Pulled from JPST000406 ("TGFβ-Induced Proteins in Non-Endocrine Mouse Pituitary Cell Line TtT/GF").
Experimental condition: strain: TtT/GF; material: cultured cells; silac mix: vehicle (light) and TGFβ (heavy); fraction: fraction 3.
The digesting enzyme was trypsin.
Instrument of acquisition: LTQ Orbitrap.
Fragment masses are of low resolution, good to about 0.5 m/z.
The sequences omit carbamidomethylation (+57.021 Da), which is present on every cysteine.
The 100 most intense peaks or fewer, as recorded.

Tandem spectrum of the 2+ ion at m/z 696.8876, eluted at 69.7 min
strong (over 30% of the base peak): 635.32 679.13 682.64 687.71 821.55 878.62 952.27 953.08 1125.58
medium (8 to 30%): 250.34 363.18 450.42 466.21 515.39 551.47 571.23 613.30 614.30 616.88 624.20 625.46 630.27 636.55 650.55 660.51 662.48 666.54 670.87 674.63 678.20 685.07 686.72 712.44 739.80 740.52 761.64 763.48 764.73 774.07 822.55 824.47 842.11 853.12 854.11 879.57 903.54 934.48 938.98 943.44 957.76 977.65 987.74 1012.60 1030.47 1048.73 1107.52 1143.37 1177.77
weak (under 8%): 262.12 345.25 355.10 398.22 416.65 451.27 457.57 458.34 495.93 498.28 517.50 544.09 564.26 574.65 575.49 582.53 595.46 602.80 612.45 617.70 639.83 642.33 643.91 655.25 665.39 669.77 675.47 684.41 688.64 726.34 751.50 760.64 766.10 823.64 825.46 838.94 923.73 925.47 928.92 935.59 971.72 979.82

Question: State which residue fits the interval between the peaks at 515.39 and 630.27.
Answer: The difference is 114.88, which corresponds to aspartate (D), residue mass 115.03.

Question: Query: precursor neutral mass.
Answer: 1391.761 Da. Working: subtract the proton mass 1.00728 from the m/z, then multiply by 2.

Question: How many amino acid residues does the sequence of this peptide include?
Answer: It has 13 residues.

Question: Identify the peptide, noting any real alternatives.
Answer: NTEAVDLVTSLPK[Label:13C(6)] - 99%

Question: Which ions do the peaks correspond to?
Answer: y2 250.34, y3 363.18, b4-H2O 398.22, y4 450.42, b5-NH3 498.28, b5 515.39, y5 551.47, b6-H2O 612.45, b6-NH3 613.30, b6 630.27, y6 650.55, precursor-H2O++ 687.71, b7-NH3 726.34, y7 763.48, b8-H2O 824.47, y8 878.62, y8 iso1 879.57, b9-H2O 925.47, b9 943.44, y9 977.65, b10-H2O 1012.60, b10 1030.47, y10 1048.73, b11-H2O 1125.58, y11 1177.77

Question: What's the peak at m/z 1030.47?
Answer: mz=1030.47; ion=b10; description=the first 10 residues (NTEAVDLVTS), charge 1+

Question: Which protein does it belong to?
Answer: Large ribosomal subunit protein bL27m (Mrpl27, Q99N92), residues 110 to 122.

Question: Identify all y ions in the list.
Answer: y2, y3, y4, y5, y6, y7, y8, y9, y10 and y11.

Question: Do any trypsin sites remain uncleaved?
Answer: No.